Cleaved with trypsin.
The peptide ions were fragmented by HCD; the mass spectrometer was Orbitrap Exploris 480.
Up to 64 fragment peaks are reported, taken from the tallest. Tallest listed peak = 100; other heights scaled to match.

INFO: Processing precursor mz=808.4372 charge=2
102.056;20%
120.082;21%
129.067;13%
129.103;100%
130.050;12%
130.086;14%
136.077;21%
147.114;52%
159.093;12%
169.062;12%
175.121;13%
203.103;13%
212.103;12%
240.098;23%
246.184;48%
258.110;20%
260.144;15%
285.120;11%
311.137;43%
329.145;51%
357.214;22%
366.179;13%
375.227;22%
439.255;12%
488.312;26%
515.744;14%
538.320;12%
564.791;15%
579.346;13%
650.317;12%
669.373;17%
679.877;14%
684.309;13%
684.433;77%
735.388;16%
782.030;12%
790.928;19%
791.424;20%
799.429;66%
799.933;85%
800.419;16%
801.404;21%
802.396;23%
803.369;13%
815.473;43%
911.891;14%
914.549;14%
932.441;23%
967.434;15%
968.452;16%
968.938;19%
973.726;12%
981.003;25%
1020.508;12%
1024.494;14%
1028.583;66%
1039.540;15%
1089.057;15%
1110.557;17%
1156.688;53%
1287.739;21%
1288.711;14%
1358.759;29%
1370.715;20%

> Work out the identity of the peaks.
y1+ +K = 147.114 | y2+ +V = 246.184 | y3+ +E = 375.227 | y4+ +L = 488.312 | y6+ +PV = 684.433 | y7+ +M = 815.473 | y8+ +V = 914.549 | y9+ +N = 1028.583 | y10+ +K = 1156.688 | y11+ +M = 1287.739 | y12+ +A = 1358.759 | y12++ = 679.877 | b2+ +EQ = 258.110 | b3+ +A = 329.145 | b7+ = 801.404 | b8+ +M = 932.441 | b10++ +PV = 564.791 | b12+ +LE = 1370.715 | b13++ +V = 735.388 | y1-H2O+ = 129.103 | y1-NH3+ = 130.086 | y3-H2O+ = 357.214 | b2-H2O+ = 240.098 | b3-H2O+ = 311.137 | b6-H2O+ = 684.309 | b10-H2O+ = 1110.557 | a1+ = 102.056 | precursor-H2O++ = 799.429 | precursor-NH3++ = 799.933 | internal MK = 260.144

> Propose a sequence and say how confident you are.
EQAMKNVMPVLEVK
Match probability: 99%

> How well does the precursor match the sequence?
The m/z should be 808.4309 in theory, so the error is +7.7 ppm.

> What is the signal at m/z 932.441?
m/z 932.441 is labelled b8+, which refers to the first 8 residues (EQAMKNVM), charge 1+.